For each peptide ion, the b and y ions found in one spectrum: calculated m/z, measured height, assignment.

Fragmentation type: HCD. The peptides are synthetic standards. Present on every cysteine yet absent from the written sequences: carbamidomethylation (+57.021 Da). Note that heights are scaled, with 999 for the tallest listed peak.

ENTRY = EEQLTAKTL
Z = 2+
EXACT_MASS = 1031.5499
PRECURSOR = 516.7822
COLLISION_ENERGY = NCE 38
(132.10 380) (y1), (233.15 639) (y2), (259.09 280) (b2), (267.17 60) (y5++), (361.24 999) (y3),
(387.15 340) (b3), (432.28 480) (y4), (500.24 20) (b4), (533.33 659) (y5), (601.28 20) (b5),
(646.41 220) (y6), (774.47 40) (y7)

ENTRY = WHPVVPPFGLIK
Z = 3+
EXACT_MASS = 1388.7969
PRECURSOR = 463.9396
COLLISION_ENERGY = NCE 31
(147.11 120) (y1), (260.20 60) (y2), (324.15 999) (b2), (337.72 120) (y6++), (358.70 50) (b6++),
(373.28 20) (y3), (386.24 569) (y7++), (421.20 70) (b3), (430.30 150) (y4), (520.27 360) (b4),
(577.37 190) (y5), (619.34 519) (b5), (674.42 739) (y6), (716.39 10) (b6), (771.48 460) (y7),
(870.54 10) (y8)

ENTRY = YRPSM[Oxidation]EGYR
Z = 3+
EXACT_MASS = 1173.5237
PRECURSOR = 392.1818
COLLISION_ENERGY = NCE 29
(175.12 350) (y1), (198.11 10) (y3++), (252.63 30) (b4++), (320.17 490) (b2), (326.15 30) (b5++),
(338.18 300) (y2), (395.20 999) (y3), (417.22 60) (b3), (419.18 30) (b7++), (428.19 60) (y7++),
(504.26 559) (b4), (506.24 569) (y8++), (524.25 759) (y4), (651.29 160) (b5), (671.28 40) (y5),
(758.31 70) (y6)

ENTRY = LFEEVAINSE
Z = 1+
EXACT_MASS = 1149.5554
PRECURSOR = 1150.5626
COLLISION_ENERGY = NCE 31
(235.09 100) (y2), (261.16 619) (b2), (349.14 200) (y3), (390.20 709) (b3), (462.22 80) (y4),
(519.24 999) (b4), (618.31 470) (b5), (689.35 999) (b6), (802.43 80) (b7)

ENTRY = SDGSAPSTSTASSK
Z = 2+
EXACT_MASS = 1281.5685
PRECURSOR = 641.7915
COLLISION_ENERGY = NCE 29
(203.07 90) (b2), (260.09 90) (b3), (321.18 20) (y3), (347.12 60) (b4), (418.16 80) (b5),
(433.22 190) (y9++), (468.74 40) (y10++), (493.26 20) (y5), (580.29 40) (y6), (681.34 40) (y7),
(768.37 70) (y8), (865.43 999) (y9), (936.46 130) (y10), (1023.50 30) (y11), (1080.52 60) (y12)

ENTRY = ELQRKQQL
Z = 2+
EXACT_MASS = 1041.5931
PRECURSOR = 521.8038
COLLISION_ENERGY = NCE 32
(132.10 120) (y1), (243.13 639) (b2), (260.16 290) (y2), (336.71 150) (y5++), (371.19 110) (b3),
(392.23 539) (b6++), (400.74 480) (y6++), (456.26 739) (b7++), (457.28 390) (y7++), (516.31 100) (y4),
(527.29 230) (b4), (655.39 779) (b5), (672.42 290) (y5), (783.45 999) (b6), (800.47 669) (y6)

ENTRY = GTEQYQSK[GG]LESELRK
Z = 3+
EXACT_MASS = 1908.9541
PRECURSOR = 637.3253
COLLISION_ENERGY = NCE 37
(147.11 90) (y1), (159.08 270) (b2), (288.12 50) (b3), (303.21 150) (y2), (316.69 30) (y5++),
(381.21 10) (y6++), (416.18 40) (b4), (416.30 490) (y3), (437.75 50) (y7++), (545.34 170) (y4),
(558.82 100) (y8++), (579.24 20) (b5), (602.34 200) (y9++), (632.37 909) (y5), (666.37 60) (y10++),
(747.90 120) (y11++), (761.42 999) (y6), (874.50 899) (y7), (1116.64 160) (y8), (1203.67 410) (y9),
(1331.73 120) (y10), (1494.79 40) (y11)

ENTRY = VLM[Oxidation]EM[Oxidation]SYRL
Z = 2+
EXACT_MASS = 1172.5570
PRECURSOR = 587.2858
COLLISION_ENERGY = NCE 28
(132.10 10) (y1), (213.16 420) (b2), (288.20 120) (y2), (343.17 10) (y5++), (360.20 170) (b3),
(451.27 90) (y3), (481.21 689) (y7++), (489.24 50) (b4), (521.74 100) (b8++), (537.75 609) (y8++),
(538.30 200) (y4), (636.27 30) (b5), (685.33 300) (y5), (723.31 10) (b6), (814.38 799) (y6),
(961.41 999) (y7), (1074.50 120) (y8)

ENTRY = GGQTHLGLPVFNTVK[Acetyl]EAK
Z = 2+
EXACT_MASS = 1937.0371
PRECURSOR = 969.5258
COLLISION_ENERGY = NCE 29
(147.11 190) (y1), (218.15 230) (y2), (243.11 70) (b3), (347.19 80) (y3), (431.23 70) (b9++),
(481.22 410) (b5), (517.30 360) (y4), (594.30 639) (b6), (651.32 430) (b7), (764.40 859) (b8),
(797.95 90) (y14++), (831.46 70) (y7), (960.53 200) (b10), (978.53 60) (y8), (1174.65 999) (y10),
(1344.75 500) (y12), (1421.75 70) (b14), (1457.84 90) (y13)